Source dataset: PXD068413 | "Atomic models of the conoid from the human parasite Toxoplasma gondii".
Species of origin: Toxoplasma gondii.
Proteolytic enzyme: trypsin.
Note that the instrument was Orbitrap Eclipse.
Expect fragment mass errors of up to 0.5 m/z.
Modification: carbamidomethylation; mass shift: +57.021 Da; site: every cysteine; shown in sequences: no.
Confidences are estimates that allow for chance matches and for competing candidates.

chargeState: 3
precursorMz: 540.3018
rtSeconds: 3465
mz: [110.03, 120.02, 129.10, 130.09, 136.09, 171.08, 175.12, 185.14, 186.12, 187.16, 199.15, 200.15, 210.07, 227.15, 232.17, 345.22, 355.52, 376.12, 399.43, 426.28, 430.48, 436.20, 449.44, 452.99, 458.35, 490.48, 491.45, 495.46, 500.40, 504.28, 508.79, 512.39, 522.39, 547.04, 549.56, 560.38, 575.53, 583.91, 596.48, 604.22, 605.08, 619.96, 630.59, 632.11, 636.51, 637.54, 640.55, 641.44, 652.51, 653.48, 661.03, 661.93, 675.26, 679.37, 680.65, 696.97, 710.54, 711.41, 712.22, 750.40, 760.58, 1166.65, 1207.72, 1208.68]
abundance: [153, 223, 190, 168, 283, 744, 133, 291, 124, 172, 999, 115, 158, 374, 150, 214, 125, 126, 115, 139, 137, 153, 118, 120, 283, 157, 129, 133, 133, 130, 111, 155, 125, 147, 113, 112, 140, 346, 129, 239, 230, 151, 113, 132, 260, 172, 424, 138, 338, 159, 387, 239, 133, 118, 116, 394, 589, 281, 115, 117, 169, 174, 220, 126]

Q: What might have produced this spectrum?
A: ILILGEETNPQHVR
Match confidence: 99%
Competing matches: none

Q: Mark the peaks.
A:
110.03 imm(H)
175.12 y1
199.15 a2
227.15 b2
426.28 y7++ or b8-H2O++
522.39 y4-NH3
583.91 y10++
636.51 y5
640.55 y11++
696.97 y12++
750.40 y6
1166.65 y10